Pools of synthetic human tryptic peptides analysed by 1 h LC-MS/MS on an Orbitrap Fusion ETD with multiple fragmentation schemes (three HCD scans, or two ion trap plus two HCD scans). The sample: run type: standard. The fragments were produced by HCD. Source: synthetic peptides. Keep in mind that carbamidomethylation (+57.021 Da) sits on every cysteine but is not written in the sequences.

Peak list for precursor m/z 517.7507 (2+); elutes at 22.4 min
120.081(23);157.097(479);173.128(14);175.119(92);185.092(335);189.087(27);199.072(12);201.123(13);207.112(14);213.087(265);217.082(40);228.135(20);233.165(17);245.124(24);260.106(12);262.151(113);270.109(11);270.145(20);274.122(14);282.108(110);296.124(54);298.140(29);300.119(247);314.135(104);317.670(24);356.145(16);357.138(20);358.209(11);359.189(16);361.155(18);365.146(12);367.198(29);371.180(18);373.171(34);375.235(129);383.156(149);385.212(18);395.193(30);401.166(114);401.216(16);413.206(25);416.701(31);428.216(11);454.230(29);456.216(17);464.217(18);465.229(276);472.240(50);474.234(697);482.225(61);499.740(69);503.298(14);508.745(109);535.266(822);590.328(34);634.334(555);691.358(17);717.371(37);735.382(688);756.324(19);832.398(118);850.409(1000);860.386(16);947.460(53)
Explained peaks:
- 175.12: y1 +R
- 262.15: y2 +S
- 375.24: y3 +L
- 535.27: y4 +C
- 634.33: y5 +V
- 317.67: y5++
- 735.38: y6 +T
- 850.41: y7 +D
- 947.46: y8 +P
- 474.23: y8++
- 185.09: b2 +SP
- 300.12: b3 +D
- 401.17: b4 +T
- 860.39: b8
- 245.12: y2-NH3
- 358.21: y3-NH3
- 717.37: y6-H2O
- 359.19: y6-H2O++
- 832.40: y7-H2O
- 416.70: y7-H2O++
- 465.23: y8-H2O++
- 282.11: b3-H2O
- 383.16: b4-H2O
- 482.23: b5-H2O
- 157.10: a2
- 373.17: a4
- 508.75: precursor-H2O++
- 173.13: int. TV-CO
- 189.09: int. DT-CO
- 199.07: int. DT-H2O
- 201.12: int. TV
- 213.09: int. PD
- 217.08: int. DT
- 260.11: int. VC
- 274.12: int. CL
- 296.12: int. PDT-H2O
- 314.14: int. PDT
- 361.16: int. TVC
- 413.21: int. PDTV
Best hit: SPDTVCLSR
Match probability: 99%
Modifications: only the fixed ones
Molecular formula: C41H71N13O16S
Monoisotopic mass: 1033.4862 Da
Precursor error: +0.6 ppm
Intensity explained: 92%
Cleavages seen: 8 of 8
Neutral mass: 1033.487 Da